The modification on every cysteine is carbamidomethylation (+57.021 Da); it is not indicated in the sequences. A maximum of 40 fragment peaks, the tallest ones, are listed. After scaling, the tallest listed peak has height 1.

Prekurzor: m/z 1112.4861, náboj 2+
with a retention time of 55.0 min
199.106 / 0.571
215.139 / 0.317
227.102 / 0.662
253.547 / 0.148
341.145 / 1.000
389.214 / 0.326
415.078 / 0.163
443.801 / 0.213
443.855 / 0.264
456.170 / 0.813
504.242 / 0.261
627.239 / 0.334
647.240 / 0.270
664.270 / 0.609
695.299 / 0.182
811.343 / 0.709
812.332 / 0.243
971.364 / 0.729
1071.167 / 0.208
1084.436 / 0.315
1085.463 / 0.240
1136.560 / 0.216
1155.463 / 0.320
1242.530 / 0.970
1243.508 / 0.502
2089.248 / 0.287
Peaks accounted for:
ion	m/z
y3 +NQK	389.214
y4 +D	504.242
y5 +C	664.270
y6 +F	811.343
y7 +C	971.364
y8 +L	1084.436
y10 +SA	1242.530
b7	812.332
y5-NH3	647.240
a2	215.139
internal PE-CO	199.106
internal PE	227.102
internal PEN	341.145
internal PEND	456.170
internal PENDNG	627.239
Peptide matches:
1. EIPENDNGISALCFCDNQK, good, 90%
Molecular formula: C91H142N26O35S2 | Backbone bonds with an ion: 8 of 18 | Measured neutral mass: 2222.958 Da

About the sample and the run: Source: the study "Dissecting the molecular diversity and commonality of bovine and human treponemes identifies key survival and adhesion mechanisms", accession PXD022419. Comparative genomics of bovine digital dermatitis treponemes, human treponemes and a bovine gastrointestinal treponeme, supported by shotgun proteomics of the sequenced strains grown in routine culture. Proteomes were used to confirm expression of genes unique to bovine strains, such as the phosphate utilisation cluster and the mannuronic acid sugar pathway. Sample details: material: cell pellet. For digestion, trypsin was used. Instrument used: Q Exactive.